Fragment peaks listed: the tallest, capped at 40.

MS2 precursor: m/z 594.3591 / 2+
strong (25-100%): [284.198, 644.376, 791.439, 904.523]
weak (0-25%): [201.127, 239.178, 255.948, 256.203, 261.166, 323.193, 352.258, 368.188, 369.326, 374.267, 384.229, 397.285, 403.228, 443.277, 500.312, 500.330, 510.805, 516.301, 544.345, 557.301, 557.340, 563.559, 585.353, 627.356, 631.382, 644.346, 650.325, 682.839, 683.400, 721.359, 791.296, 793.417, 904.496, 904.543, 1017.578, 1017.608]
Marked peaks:
557.340: y5
644.376: y6
791.439: y7
904.523: y8
1017.608: y9
284.198: b2
397.285: b3
544.345: b4
631.382: b5
627.356: y6-17
256.203: a2
585.353: p-18^2
Proposed peptides:
* [Carbamidomethyl]-LLLFSPSVVR - 0.85
Mods: carbamidomethylation on the N-terminus | Monoisotopic mass: 1186.7074 Da | Precursor mass error: -3.2 ppm | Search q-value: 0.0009 | Order not fixed by the main ion series: P6-R10

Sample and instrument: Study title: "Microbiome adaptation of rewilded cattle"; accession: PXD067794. Taxon: Bos taurus. Experimental condition: material: feces; setting: rewilded free-ranging herd, forest and coastal foraging; extract: microbial cell protein, in-gel tryptic digest. The digesting enzyme was trypsin. The spectra were recorded on timsTOF Pro.